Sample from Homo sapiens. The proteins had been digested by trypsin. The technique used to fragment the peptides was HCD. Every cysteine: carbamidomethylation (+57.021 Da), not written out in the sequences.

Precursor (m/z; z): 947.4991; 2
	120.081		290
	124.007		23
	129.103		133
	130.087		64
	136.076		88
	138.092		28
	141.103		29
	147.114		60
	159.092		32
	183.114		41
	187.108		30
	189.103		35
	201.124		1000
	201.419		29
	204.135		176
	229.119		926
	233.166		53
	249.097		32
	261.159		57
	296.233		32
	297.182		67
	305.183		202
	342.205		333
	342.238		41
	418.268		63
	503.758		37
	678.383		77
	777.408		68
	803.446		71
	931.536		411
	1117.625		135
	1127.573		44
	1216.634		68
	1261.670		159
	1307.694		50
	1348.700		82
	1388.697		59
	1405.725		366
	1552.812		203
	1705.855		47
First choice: DLLFGSGSWPRPYLTGK (confidence 0.99)
Monoisotopic mass: 1892.9785 Da
Error: +2.7 ppm
Explained intensity: 88%
From protein: Beta-hexosaminidase subunit alpha (HEXA, P06865)
Location: 70-86
Organism: Homo sapiens
Residues whose order the peaks leave open: D1-L2, G7-S8, P10-R11, P12-Y13
Peak annotations:
mz,ion
120.081,immonium F
129.103,y1-H2O+
130.087,y1-NH3+
136.076,immonium Y
147.114,y1+
159.092,immonium W
187.108,y2-NH3+
201.124,a2+
204.135,y2+
229.119,b2+
233.166,int LF-CO
261.159,int LF
305.183,y3+
342.205,b3+
418.268,y4+
678.383,y6+
931.536,y8+
1117.625,y9+
1216.634,b11+
1261.670,y11+
1348.700,y12+
1388.697,y13-NH3+
1405.725,y13+
1552.812,y14+